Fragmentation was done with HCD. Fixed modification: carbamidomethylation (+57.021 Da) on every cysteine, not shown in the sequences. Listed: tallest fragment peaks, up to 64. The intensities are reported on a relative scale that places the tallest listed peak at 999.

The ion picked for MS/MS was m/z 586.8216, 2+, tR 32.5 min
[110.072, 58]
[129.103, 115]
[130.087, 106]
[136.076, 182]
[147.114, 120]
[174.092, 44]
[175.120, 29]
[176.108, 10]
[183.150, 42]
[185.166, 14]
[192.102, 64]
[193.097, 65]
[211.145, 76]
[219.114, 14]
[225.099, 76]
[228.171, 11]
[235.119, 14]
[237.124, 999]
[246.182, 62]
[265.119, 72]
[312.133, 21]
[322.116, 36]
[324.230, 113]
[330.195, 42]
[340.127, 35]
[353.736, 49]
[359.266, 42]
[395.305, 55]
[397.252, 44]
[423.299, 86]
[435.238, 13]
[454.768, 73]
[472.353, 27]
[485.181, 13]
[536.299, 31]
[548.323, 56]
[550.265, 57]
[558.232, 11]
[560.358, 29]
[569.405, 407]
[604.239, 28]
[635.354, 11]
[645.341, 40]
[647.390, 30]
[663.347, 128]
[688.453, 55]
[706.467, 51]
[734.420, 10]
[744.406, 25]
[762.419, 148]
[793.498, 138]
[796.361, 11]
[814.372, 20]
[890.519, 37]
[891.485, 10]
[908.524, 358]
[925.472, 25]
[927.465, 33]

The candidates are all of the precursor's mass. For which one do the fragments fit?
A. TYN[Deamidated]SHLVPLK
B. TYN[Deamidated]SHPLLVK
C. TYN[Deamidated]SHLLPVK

B

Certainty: 99%
Assignments: 110.072 -> immonium H, 129.103 -> y1-H2O, 130.087 -> y1-NH3, 136.076 -> immonium Y, 147.114 -> y1, 183.150 -> int PL-CO, 211.145 -> int PL, 225.099 -> int SH, 228.171 -> y2-H2O, 235.119 -> int HP, 237.124 -> a2, 246.182 -> y2, 265.119 -> b2, 322.116 -> int N[Deamidated]SH-H2O, 324.230 -> int PLL, 340.127 -> int N[Deamidated]SH, 353.736 -> y6^2, 359.266 -> y3, 397.252 -> y7^2, 423.299 -> int PLLV, 435.238 -> int SHPL, 454.768 -> y8^2, 472.353 -> y4, 536.299 -> y9^2, 569.405 -> y5, 604.239 -> b5, 706.467 -> y6, 793.498 -> y7, 796.361 -> b7-H2O, 814.372 -> b7, 890.519 -> y8-H2O, 908.524 -> y8, 927.465 -> b8